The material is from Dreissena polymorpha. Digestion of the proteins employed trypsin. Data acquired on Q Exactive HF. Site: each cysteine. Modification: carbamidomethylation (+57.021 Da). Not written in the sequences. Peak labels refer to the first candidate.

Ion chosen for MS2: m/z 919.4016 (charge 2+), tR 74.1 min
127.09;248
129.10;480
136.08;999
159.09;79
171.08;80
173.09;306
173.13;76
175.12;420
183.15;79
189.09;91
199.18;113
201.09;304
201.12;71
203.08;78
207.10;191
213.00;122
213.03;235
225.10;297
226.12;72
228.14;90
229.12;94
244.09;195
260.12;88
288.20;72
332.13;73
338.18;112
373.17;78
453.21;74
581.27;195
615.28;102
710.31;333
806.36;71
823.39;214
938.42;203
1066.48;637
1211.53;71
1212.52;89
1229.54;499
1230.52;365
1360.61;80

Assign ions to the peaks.
Y immonium = 136.08, b9 = 1066.48, b10 = 1229.54, b6 = 710.31, internal AT = 173.09, internal AE = 201.09, b2 = 225.10, b7 = 823.39, b8 = 938.42, b5 = 581.27, internal DQ = 244.09, y2 = 207.10, b3 = 338.18, b10++ = 615.28, internal LD = 229.12, y2-H2O = 189.09, b10-NH3 = 1212.52, y3-H2O = 260.12, internal MA = 203.08, internal AEAT = 373.17, b4 = 453.21, internal MAE = 332.13, b10-H2O = 1211.53, internal LD-CO = 201.12, b7-NH3 = 806.36

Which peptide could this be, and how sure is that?
* SHLDQELDQYMAEATS - 99%

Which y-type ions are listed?
y2.

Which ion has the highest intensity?
m/z 136.08 = Y immonium; the immonium ion of tyrosine.

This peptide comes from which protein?
Chromatin target of PRMT1 protein C-terminal domain-containing protein (DPMN_007479, A0A9D4MUE1), residues 238 to 253.